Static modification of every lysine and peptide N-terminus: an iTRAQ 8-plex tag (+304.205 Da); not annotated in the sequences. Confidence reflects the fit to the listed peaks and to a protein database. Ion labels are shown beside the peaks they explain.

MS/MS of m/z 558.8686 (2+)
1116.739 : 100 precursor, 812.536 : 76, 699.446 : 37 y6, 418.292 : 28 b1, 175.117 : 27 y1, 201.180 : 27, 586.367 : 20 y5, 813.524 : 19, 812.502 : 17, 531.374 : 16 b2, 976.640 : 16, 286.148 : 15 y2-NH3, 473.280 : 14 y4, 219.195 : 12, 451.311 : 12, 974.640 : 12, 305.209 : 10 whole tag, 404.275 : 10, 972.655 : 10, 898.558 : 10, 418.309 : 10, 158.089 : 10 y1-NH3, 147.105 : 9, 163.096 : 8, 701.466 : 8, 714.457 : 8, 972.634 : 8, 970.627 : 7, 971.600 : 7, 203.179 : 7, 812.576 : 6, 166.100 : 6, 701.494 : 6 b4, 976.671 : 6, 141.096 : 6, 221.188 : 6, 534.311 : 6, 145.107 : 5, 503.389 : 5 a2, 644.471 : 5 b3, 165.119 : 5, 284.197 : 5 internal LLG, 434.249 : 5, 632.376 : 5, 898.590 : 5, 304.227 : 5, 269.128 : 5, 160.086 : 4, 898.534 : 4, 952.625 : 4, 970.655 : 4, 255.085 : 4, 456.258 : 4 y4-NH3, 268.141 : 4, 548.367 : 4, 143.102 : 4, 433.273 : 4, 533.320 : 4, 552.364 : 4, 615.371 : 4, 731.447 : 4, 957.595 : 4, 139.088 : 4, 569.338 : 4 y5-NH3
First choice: LLLGIQR
Assignment confidence: high, 99%
Modifications: only the fixed ones
Formula: C44[13C]7H93N14[15N]O12
Intensity explained: 42%
Cleavages seen: 5 of 6
Protein match: Uncharacterized protein (TEU_04665, A0A097QT79)
Taxon: Thermococcus eurythermalis
Measured neutral mass: 1115.723 Da
Order not shown by the fragments: I5-Q6

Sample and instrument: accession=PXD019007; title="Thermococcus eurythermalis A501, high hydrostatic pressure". Organism of origin: Thermococcus eurythermalis. Experimental condition: strain: A501; material: cells; medium: Thermococcales rich medium; genome: CP008887-CP008888. Cleaved with trypsin. The instrument in this experiment was TripleTOF 5600.